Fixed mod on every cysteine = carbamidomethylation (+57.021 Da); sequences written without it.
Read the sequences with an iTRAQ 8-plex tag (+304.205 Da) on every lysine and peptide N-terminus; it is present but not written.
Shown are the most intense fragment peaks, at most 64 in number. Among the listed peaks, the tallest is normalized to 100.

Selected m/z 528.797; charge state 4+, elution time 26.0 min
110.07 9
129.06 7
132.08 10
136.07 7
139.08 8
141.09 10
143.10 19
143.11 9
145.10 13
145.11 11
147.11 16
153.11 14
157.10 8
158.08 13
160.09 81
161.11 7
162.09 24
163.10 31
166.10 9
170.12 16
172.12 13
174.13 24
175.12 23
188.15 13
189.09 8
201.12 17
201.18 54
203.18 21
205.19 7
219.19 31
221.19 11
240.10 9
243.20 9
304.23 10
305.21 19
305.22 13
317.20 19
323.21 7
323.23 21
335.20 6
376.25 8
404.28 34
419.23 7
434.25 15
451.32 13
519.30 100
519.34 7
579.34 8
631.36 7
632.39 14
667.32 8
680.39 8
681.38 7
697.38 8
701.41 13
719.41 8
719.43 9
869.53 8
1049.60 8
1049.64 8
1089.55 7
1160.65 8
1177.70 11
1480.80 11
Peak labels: y1 +R (175.12) | y6 (1049.64) | y7 +Q (1177.70) | y9 2+ +SE (697.38) | y10 +S (1480.80) | b1 +V (404.28) | b2 +D (519.30) | b3 +L (632.39) | b4 +S (719.43) | y7-NH3 (1160.65) | b4-H2O (701.41)
Shortlist:
1. VDLSSEQAEKLER, probability 99%
Modifications: only the fixed ones; Monoisotopic mass: 2111.1684 Da; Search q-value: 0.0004; Species: Mus musculus; Neutral mass: 2111.159 Da; Stretches of unproven order: S5-E6, A8-E12

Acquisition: The sample was sourced from Mus musculus. Recorded for this sample: material: cultured fibroblast cells; time: 24 h treatment; medium: DMEM with 10% fetal bovine serum; mixed in run: normal NIH-3T3 and Ras-transformed NIH-3T3 cells treated with vehicle (DMSO), geldanamycin, PU-H71 or pochoxime A. Enzymatic digestion was performed using trypsin. These spectra were measured on TripleTOF 5600.